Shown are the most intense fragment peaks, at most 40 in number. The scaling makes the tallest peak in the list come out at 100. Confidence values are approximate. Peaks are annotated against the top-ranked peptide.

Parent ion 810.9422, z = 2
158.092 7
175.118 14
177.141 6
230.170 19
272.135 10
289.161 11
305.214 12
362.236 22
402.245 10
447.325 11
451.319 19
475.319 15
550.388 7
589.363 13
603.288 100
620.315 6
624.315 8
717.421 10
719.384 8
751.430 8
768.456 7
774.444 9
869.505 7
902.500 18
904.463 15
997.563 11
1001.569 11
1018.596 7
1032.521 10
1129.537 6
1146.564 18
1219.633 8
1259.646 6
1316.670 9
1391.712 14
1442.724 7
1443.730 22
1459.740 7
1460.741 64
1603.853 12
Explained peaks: y1 +R at 175.12; y3 +GG at 289.16; y4 +I at 402.25; y5 +W[Dioxidation] at 620.32; y6 +V at 719.38; y8 +GQ at 904.46; y9 +Q at 1032.52; y10 +N at 1146.56; y11 +I at 1259.65; b1 +[TMTpro]-G at 362.24; b2 +I at 475.32; b3 +N at 589.36; b4 +Q at 717.42; b5 +G at 774.44; b6 +Q at 902.50; b7 +V at 1001.57; b8 +W[Dioxidation] at 1219.63; y1-NH3 at 158.09; y3-NH3 at 272.14; y5-NH3 at 603.29; y10-NH3 at 1129.54; a2 at 447.33; cleaved tag at 305.21
Possible sequences: {"[TMTpro]-GINQGQVW[Dioxidation]IGGR": "90%"}
Elemental formula: C64[13C]7H114N20[15N]2O21
Cleavages seen: 10 of 11
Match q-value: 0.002
Protein: Bone marrow proteoglycan (Prg2, Q61878)
Organism: Mus musculus
Precursor neutral mass: 1619.870 Da
Stretches of unproven order: none

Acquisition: Derived from Mus musculus. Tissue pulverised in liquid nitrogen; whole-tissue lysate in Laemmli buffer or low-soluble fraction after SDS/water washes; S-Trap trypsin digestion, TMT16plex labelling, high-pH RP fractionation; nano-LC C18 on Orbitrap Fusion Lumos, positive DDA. Recorded for this sample: strain: C57BL/6J; genotype: wild type; mixed in run: ages 6, 15, 24 and 30 months. The proteins were cleaved with trypsin. Instrument | Orbitrap Fusion Lumos.